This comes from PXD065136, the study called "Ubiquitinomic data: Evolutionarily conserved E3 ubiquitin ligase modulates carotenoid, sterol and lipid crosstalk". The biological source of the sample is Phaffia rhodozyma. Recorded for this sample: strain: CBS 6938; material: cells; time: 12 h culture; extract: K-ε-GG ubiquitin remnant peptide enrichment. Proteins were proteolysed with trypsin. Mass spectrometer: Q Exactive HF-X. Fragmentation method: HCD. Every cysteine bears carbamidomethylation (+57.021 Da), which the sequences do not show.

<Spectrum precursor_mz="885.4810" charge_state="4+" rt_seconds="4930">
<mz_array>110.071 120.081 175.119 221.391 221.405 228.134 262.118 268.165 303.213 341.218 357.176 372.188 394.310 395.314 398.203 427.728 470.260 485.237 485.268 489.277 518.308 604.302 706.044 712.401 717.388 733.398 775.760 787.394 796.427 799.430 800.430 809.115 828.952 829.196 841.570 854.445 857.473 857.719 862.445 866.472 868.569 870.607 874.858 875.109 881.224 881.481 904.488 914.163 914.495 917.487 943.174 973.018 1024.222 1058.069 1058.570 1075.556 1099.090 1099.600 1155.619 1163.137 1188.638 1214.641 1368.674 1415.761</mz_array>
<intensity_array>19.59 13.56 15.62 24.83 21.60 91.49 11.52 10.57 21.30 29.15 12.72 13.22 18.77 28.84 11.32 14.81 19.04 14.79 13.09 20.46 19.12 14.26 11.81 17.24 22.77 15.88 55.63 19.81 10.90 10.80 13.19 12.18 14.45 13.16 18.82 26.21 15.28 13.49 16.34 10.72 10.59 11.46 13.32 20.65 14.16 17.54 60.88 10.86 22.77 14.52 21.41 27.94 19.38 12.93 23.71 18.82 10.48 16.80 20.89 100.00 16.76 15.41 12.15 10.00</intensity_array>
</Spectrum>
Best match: LNIEK[+114.0429]SSGATVPIGIHPSNLQITSLHLDADRK
Confidence: 0.90
Modified residues: a diglycine remnant of ubiquitin on K5
Formula: C153H256N46O50
Calculated monoisotopic mass: 3537.8903 Da
Mass error: +1.3 ppm
Share of listed intensity explained: 63%
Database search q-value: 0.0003
Neutral mass: 3537.895 Da
Fragment ions: 110.071 is immonium H | 228.134 is b(2) | 268.165 is internal-PIG | 303.213 is y(2) | 341.218 is b(3) | 357.176 is internal-NIE | 372.188 is internal-EK[+114.0429] | 427.728 is y(7)++ | 470.260 is b(4) | 485.268 is internal-IEK[+114.0429] | 489.277 is y(4) | 518.308 is internal-PIGIH | 604.302 is y(5) | 712.401 is b(5) | 717.388 is y(6) | 775.760 is y(21)+++ | 799.430 is b(6) | 800.430 is y(29)++++ | 854.445 is y(7) | 857.473 is b(16)-H2O++ | 866.472 is b(16)++ | 881.224 is precursor-NH3++++ | 881.481 is precursor-NH3++++ isotope | 904.488 is y(16)++ | 914.163 is y(26)+++ | 914.495 is y(26)+++ isotope | 943.174 is y(27)+++ | 973.018 is y(17)++ | 1058.069 is y(19)++ | 1058.570 is y(19)++ isotope | 1155.619 is y(10) | 1163.137 is y(21)++ | 1214.641 is b(11)